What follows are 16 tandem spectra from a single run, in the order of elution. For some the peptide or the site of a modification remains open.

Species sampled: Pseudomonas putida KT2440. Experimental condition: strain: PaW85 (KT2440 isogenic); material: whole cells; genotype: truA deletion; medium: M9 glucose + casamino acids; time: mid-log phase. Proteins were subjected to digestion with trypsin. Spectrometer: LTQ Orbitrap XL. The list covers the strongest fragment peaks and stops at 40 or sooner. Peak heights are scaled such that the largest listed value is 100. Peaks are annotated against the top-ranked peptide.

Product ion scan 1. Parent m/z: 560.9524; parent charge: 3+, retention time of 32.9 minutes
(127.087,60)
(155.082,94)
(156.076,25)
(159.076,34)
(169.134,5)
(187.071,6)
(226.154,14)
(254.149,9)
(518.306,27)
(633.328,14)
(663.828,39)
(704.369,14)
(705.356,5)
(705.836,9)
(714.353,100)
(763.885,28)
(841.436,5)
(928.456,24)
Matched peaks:
- a2, 127.087
- b2, 155.082
- int TG, 159.076
- int AN[Deamidated], 187.071
- a3, 226.154
- b3, 254.149
- y4, 518.306
- y5, 633.328
- y12++, 663.828
- y6, 704.369
- y13-NH3++, 705.836
- y13++, 714.353
- y14++, 763.885
- y7, 841.436
- y8, 928.456
Assignment: GPVTGNNISHAN[Deamidated]NKTR
Match probability: 95%

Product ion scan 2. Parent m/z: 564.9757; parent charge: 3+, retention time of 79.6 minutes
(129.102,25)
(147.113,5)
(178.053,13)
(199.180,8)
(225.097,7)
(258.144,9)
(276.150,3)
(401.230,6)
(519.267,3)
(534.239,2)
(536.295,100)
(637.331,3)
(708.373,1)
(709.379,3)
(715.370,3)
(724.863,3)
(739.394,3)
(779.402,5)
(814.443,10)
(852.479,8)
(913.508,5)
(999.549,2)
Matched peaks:
- y1-H2O, 129.102
- y1, 147.113
- b2, 225.097
- y2-H2O, 258.144
- y2, 276.150
- b6, 637.331
- b7, 708.373
- b7 isotope, 709.379
- y6, 715.370
- b8, 779.402
- y7, 814.443
- y8, 913.508
Assignment: HSAVLEAAVVARPDEK as its M+1 isotope
Match probability: 99%

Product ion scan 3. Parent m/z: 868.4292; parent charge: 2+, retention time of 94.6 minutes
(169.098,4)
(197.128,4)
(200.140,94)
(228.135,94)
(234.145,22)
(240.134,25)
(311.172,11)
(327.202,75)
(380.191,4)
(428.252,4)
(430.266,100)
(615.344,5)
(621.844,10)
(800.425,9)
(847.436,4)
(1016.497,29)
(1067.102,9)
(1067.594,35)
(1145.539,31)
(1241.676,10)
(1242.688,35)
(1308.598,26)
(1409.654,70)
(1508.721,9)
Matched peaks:
- int PV, 197.128
- a2, 200.140
- b2, 228.135
- y2, 234.145
- b3, 327.202
- b4, 428.252
- y4, 430.266
- y6, 615.344
- y8, 800.425
- y10, 1016.497
- y11, 1145.539
- y12, 1308.598
- y13, 1409.654
- y14, 1508.721
Assignment: NLVTYQ[Deamidated]TDANGQPVSK
Match probability: 98%

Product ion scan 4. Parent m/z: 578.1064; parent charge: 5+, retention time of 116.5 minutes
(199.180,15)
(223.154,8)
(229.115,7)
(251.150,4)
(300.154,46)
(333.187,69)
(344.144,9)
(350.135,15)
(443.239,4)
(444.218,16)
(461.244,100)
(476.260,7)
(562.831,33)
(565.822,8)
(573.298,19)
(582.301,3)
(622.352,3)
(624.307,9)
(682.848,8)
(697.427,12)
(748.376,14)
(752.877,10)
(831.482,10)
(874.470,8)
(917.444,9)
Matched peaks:
- int LH-CO, 223.154
- int DL, 229.115
- int LH, 251.150
- b3, 300.154
- y3, 333.187
- y4-H2O, 443.239
- y4-NH3, 444.218
- y4, 461.244
- int PLHQ, 476.260
- b11++, 565.822
- y5, 624.307
Assignment: ADLIGPGKHQLIPLHQPQTDTYQSAR as its M+2 isotope
Match probability: 55%

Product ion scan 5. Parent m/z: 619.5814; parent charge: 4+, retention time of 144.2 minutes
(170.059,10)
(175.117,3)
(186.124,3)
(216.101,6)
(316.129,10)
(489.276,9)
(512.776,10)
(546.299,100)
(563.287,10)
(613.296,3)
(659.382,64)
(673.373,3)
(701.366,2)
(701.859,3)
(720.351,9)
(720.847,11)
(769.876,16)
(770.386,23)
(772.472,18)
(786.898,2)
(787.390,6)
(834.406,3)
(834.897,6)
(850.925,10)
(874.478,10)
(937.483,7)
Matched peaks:
- y1, 175.117
- b2, 186.124
- y4, 489.276
- y5, 546.299
- b10++, 563.287
- y6, 659.382
- b12++, 701.366
- y7, 772.472
- b14++, 786.898
- y14-NH3++, 787.390
- b15++, 850.925
Assignment: GKLFIEHGQDIYNGQIIGLNSR as its M+3 isotope
Match probability: 45%
Runners-up: GKLFVEHGQEIYNGQIIGLNSR as its M+3 isotope (prob. 45%)
More than one sequence is compatible with the scan.

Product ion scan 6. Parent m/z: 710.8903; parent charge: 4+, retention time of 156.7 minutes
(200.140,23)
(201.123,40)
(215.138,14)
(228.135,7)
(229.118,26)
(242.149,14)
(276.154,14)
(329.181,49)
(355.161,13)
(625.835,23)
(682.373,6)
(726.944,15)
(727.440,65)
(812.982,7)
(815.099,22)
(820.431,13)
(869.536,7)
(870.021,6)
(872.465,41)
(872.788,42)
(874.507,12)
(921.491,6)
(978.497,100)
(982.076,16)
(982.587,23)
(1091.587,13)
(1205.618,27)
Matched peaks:
- b2, 242.149
- y14++, 726.944
- y14++ isotope, 727.440
- y16++, 812.982
- y17++, 869.536
- y19++, 982.076
Assignment: LQASMTMNPQLTAPIAKGDVIGKVEVK as its M+1 isotope
Match probability: 55%

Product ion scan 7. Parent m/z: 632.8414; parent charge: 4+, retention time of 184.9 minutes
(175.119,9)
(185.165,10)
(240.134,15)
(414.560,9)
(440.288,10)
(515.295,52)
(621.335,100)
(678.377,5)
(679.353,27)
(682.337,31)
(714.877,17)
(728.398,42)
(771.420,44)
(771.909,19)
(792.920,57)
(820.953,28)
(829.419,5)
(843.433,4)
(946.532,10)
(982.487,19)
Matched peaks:
- y1, 175.119
- y11+++, 414.560
- y9++, 515.295
- y11++, 621.335
- y13++, 728.398
- y14++, 792.920
- b7, 829.419
Assignment: GLKTWDQIETLPDGLRGLEQTR as its M+2 isotope
Match probability: 90%

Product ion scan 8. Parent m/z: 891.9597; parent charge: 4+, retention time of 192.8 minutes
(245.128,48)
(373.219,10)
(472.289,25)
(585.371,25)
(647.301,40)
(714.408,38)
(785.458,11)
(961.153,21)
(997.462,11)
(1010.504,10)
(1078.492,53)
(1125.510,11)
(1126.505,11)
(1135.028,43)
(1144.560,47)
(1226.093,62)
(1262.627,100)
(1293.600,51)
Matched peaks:
- y3, 373.219
- y4, 472.289
- y5, 585.371
- y6, 714.408
- y7, 785.458
- b20++, 1144.560
- b21++, 1226.093
Assignment: LLDEPKATIEQLC[Carbamidomethyl]EHIQGPDYPTEAEIVTPR as its M+2 isotope
Match probability: 60%

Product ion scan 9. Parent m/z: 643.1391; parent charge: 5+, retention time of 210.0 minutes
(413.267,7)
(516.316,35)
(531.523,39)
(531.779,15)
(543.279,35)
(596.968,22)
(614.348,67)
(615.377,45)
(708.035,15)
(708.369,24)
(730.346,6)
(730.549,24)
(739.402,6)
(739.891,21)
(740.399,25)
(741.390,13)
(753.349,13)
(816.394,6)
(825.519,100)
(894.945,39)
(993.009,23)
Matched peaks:
- y7++, 413.267
- y4, 516.316
- b15+++, 596.968
- y5, 615.377
- b18+++, 708.035
- b18+++ isotope, 708.369
- y7, 825.519
- b15++, 894.945
- b17++, 993.009
Assignment: ALKRPENFVGMHFFNPVHMMPLVEVIR as its M+3 isotope
Match probability: 55%

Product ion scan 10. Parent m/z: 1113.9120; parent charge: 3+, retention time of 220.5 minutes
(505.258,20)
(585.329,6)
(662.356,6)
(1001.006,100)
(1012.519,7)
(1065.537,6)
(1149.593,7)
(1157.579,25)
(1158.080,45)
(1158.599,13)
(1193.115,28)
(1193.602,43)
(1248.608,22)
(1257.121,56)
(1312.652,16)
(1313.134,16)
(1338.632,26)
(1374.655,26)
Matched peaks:
- b6, 585.329
- y19++, 1001.006
- y9, 1012.519
- y20++, 1065.537
- y10, 1149.593
- y22++, 1157.579
- y22++ isotope, 1158.080
- y23++, 1193.115
- y24-NH3++, 1248.608
- y24++, 1257.121
- y25-NH3++, 1312.652
Assignment: LASLEALQQAALEPGAGAAQWLHGQGLEQQPR as its M+1 isotope
Match probability: 85%

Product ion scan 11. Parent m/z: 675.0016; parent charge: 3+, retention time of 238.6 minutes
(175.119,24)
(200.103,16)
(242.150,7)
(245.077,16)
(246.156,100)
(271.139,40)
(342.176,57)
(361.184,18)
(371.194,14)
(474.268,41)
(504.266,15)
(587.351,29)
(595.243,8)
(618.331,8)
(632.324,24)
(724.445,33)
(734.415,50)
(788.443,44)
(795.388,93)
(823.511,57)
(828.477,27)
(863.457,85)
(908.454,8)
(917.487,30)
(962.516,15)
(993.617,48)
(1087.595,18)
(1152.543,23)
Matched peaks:
- b2, 242.150
- b3, 371.194
- y4, 504.266
- y5, 632.324
- y6, 795.388
- y9, 1152.543
Assignment: LQELAESVDELYQDLEK as its M+1 isotope
Match probability: 85%

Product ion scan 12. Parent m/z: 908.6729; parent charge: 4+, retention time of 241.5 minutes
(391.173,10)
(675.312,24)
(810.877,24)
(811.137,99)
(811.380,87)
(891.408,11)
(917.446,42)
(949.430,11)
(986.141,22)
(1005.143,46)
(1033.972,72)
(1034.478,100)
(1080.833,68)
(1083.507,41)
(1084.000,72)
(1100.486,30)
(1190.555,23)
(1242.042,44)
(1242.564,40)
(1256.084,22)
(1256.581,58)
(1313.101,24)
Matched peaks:
- b3, 391.173
- y12++, 675.312
- y30++++, 810.877
- y16++, 891.408
- y19++, 1033.972
- y19++ isotope, 1034.478
- y30+++, 1080.833
- y20++, 1083.507
- y20++ isotope, 1084.000
- y22++, 1190.555
- y23++, 1256.084
- y23++ isotope, 1256.581
Assignment: FGWPMGPAYLMDVVGIDTGHHGRDVMAEGFPDR as its M+1 isotope
Match probability: 60%

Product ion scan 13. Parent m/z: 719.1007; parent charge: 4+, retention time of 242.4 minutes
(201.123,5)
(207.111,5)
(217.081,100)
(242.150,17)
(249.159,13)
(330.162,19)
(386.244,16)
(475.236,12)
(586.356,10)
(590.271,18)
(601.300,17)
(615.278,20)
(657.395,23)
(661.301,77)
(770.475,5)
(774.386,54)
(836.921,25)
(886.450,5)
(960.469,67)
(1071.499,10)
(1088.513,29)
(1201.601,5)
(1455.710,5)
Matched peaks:
- int LS, 201.123
- b2, 217.081
- int LQ, 242.150
- b3, 330.162
- y3, 475.236
- y4, 590.271
- y9++, 601.300
- y5, 661.301
- y6, 774.386
- y7, 960.469
- y8-NH3, 1071.499
- y8, 1088.513
- y9, 1201.601
Assignment: SELYIEQDHLSADAVLQWLADYHR as its M+1 isotope
Match probability: 75%
Runners-up: SELYIEQ[Deamidated]DHLSADAVLQWLADYHR (prob. 10%)
The 1 Da shift has two readings: isotope or deamidation.

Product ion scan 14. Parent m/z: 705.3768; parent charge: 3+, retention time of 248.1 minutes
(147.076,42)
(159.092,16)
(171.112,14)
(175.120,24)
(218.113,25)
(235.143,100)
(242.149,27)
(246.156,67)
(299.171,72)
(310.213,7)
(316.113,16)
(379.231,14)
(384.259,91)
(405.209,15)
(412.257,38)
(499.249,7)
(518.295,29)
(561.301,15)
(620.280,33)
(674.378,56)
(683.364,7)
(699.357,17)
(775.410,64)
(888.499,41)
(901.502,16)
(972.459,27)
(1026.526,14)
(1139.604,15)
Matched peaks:
- imm. W, 159.092
- y1, 175.120
- y3, 405.209
- b5, 499.249
- y4, 518.295
- b7, 683.364
- precursor-NH3+++, 699.357
- y6, 775.410
- y7, 888.499
- b10, 1026.526
Assignment: QALADIALDDQALAWITER as its M+1 isotope
Match probability: 90%

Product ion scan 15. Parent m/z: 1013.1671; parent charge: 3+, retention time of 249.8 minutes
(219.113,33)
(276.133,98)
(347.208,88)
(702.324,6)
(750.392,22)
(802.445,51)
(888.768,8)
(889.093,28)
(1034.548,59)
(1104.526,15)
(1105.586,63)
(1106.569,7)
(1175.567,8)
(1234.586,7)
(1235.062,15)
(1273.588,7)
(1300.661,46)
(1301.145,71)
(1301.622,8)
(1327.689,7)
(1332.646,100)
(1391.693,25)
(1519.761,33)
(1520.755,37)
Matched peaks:
- b13++, 702.324
- y6, 750.392
- y9, 1034.548
- b10, 1104.526
- y10, 1105.586
- b11, 1175.567
- y14, 1519.761
- y14 isotope, 1520.755
Assignment: QRGGFIEGC[Carbamidomethyl]VANNIDADLAGNIFDLVEK as its M+2 isotope
Match probability: 85%

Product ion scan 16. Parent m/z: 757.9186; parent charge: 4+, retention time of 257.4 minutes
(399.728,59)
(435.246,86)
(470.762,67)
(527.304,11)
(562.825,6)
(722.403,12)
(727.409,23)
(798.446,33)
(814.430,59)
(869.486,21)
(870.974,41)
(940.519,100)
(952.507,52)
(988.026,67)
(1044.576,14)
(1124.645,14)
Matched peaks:
- b8++, 399.728
- b9++, 435.246
- b10++, 470.762
- b11++, 527.304
- b12++, 562.825
- b7, 727.409
- b8, 798.446
- y15++, 814.430
- b9, 869.486
- y16++, 870.974
- b10, 940.519
- y17++, 952.507
- y18++, 988.026
- y19++, 1044.576
- b12, 1124.645
Assignment: RIEAVTGAAALAYLNAAEEQVKEAAQLVK as its M+1 isotope
Match probability: 50%
Runners-up: RIEAVTGAAALAYLNGAEEQLKEAAQLVK as its M+1 isotope (prob. 30%); RIEAVTGAAALAYLNAAEEQLKEAANLVK as its M+1 isotope (prob. 10%)
More than one sequence is compatible with the scan.